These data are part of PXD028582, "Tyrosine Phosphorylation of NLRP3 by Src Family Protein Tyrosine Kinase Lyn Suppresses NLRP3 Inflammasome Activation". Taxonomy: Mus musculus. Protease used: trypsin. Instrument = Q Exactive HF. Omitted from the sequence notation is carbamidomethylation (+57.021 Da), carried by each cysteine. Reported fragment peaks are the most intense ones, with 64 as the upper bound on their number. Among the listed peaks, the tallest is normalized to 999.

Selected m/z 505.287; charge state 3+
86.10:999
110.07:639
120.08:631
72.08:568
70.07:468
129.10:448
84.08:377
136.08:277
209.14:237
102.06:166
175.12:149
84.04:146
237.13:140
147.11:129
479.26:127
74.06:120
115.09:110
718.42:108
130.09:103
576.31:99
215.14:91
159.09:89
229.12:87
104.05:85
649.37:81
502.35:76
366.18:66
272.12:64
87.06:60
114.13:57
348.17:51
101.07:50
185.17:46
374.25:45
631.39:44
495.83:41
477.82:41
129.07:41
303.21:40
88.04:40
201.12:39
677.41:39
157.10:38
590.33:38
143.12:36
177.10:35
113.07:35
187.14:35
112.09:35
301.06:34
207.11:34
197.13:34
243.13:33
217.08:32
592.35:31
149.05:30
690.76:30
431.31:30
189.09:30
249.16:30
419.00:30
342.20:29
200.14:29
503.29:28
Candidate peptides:
  HVEILGFSEAKRK (prob. 0.99)
Modifications: none; Calculated monoisotopic mass: 1512.8413 Da; Matched intensity: 72%; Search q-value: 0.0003; Protein match: NACHT, LRR and PYD domains-containing protein 3 (Nlrp3, Q8R4B8); Residues: 363-375; Protein's organism: Mus musculus; Observed mass: 1512.839 Da; Stretches of unproven order: H1-V2
Ions assigned:
147.11,y1
74.06,y1²⁺
303.21,y2
431.31,y3
502.35,y4
631.39,y5
718.42,y6
237.13,b2
366.18,b3
479.26,b4
592.35,b5
649.37,b6
129.10,y1-H2O
130.09,y1-NH3
348.17,b3-H2O
209.14,a2
189.09,internal-SE-CO
200.14,internal-AK
201.12,internal-VE-CO
215.14,internal-EI-CO
217.08,internal-SE
229.12,internal-VE
243.13,internal-EI
342.20,internal-VEI
72.08,V immonium
84.04,E-H2O immonium
84.08,K-NH3 immonium
86.10,L/I immonium
102.06,E immonium
110.07,H immonium
112.09,R-NH3 immonium
120.08,F immonium